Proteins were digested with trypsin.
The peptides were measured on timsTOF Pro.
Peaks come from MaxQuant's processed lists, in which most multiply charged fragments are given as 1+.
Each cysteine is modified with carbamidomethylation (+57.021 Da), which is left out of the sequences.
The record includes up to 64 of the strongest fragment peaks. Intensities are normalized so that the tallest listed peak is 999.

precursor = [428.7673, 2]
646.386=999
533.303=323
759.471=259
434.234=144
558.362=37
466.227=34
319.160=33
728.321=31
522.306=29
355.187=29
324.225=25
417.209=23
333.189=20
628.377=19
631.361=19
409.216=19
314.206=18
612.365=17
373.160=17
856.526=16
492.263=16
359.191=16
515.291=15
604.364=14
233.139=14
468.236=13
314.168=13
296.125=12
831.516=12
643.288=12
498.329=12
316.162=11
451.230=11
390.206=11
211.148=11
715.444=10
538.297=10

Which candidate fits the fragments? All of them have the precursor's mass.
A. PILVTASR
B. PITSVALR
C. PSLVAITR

A, i.e. PILVTASR. Tally of matched b and y ions: 6 for A, 3 for B and 1 for C.

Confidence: confident
Peak assignments: 314.206 = internal-LVT; 316.162 = y3-NH3; 324.225 = b3; 333.189 = y3; 359.191 = internal-VTAS; 417.209 = y4-NH3; 434.234 = y4; 515.291 = y5-H2O; 533.303 = y5; 628.377 = y6-H2O; 646.386 = y6; 759.471 = y7; 856.526 = precursor